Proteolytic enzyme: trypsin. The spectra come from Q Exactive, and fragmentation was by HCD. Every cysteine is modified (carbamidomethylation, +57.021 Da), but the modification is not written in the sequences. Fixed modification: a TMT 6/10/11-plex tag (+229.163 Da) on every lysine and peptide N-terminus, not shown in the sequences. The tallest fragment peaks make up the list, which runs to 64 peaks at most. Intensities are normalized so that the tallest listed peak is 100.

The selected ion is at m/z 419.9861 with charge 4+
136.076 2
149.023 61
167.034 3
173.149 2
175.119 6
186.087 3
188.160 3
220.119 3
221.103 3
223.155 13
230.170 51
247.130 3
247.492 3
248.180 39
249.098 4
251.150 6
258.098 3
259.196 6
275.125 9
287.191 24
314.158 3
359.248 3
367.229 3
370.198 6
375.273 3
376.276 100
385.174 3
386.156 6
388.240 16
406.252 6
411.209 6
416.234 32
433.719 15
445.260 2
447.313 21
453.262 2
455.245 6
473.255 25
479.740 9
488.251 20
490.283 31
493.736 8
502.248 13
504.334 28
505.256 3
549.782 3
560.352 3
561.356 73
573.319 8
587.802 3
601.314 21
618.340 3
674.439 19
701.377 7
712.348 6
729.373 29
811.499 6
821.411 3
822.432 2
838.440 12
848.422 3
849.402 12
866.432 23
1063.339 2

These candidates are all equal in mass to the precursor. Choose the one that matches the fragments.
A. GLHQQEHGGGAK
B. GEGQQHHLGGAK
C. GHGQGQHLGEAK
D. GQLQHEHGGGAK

Candidate B.

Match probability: 99%
Peak labels: y1 376.28, y2 447.31, y3 504.33, y4 561.36, y5 674.44, y6 811.50, y6++ 406.25, b1 287.19, b2 416.23, b3 473.26, b4 601.31, b5 729.37, b6 866.43, b6++ 433.72, b7++ 502.25, y1-NH3 359.25, b3-H2O 455.25, b5-NH3 712.35, b6-H2O 848.42, b6-NH3 849.40, b7-NH3++ 493.74, b8-H2O++ 549.78, a1 259.20, a2 388.24, a3 445.26, a4 573.32, a5 701.38, a6 838.44, internal-GQ 186.09, internal-HL-CO 223.16, internal-HH-CO 247.13, internal-HL 251.15, internal-HH 275.13, whole tag 230.17